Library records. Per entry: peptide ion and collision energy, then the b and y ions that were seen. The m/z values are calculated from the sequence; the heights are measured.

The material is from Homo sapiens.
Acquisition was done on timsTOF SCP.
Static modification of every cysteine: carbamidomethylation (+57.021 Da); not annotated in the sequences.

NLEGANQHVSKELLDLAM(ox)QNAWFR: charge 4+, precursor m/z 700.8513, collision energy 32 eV
<peaks>
- 228.134 (40) "b2"
- 322.187 (100) "y2"
- 357.177 (91) "b3"
- 414.198 (31) "b4"
- 484.724 (83) "y7(2+)"
- 508.267 (40) "y3"
- 520.243 (100) "y8(2+)"
- 576.785 (59) "y9(2+)"
- 579.304 (60) "y4"
- 654.321 (95) "b12(2+)"
- 693.347 (56) "y5"
- 710.863 (68) "b13(2+)"
- 747.382 (90) "y12(2+)"
- 767.405 (75) "b14(2+)"
- 821.405 (78) "y6"
- 881.460 (44) "b16(2+)"
- 968.441 (46) "y7"
- 1039.478 (60) "y8"
</peaks>

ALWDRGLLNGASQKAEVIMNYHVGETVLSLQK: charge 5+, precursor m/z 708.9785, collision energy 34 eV
<peaks>
- 275.171 (32) "y2"
- 344.224 (41) "y6(2+)"
- 388.255 (49) "y3"
- 406.724 (54) "b7(2+)"
- 459.269 (61) "y8(2+)"
- 463.266 (56) "b8(2+)"
- 475.287 (49) "y4"
- 520.288 (47) "b9(2+)"
- 548.799 (66) "b10(2+)"
- 584.317 (37) "b11(2+)"
- 588.372 (64) "y5"
- 605.843 (61) "y11(2+)"
- 642.336 (28) "b5"
- 687.375 (33) "y12(2+)"
- 687.440 (38) "y6"
- 691.862 (51) "b13(2+)"
- 699.357 (69) "b6"
- 744.396 (83) "y13(2+)"
- 755.910 (22) "b14(2+)"
- 788.488 (28) "y7"
- 791.428 (100) "b15(2+)"
- 809.917 (28) "y14(2+)"
- 812.441 (33) "b7"
- 855.950 (64) "b16(2+)"
- 866.459 (35) "y15(2+)"
- 905.484 (31) "b17(2+)"
- 917.530 (7) "y8"
- 925.525 (7) "b8"
- 974.552 (52) "y9"
- 1016.033 (33) "y18(2+)"
- 1073.620 (67) "y10"
</peaks>

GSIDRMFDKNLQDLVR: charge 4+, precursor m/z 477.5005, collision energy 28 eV
<peaks>
- 274.187 (66) "y2"
- 315.682 (100) "y5(2+)"
- 387.271 (57) "y3"
- 502.298 (36) "y4"
- 529.273 (42) "b5"
- 630.357 (40) "y5"
- 743.441 (47) "y6"
- 922.409 (37) "b8"
- 985.579 (42) "y8"
</peaks>

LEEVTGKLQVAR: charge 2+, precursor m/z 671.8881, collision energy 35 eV
<peaks>
- 243.134 (100) "b2"
- 246.156 (52) "y2"
- 345.224 (37) "y3"
- 372.177 (58) "b3"
- 471.245 (58) "b4"
- 473.283 (52) "y4"
- 572.293 (42) "b5"
- 586.367 (63) "y5"
- 629.314 (26) "b6"
- 714.462 (38) "y6"
- 757.409 (7) "b7"
- 771.484 (48) "y7"
- 870.493 (38) "b8"
- 872.531 (73) "y8"
- 971.600 (67) "y9"
- 1100.642 (20) "y10"
- 1168.657 (34) "b11"
</peaks>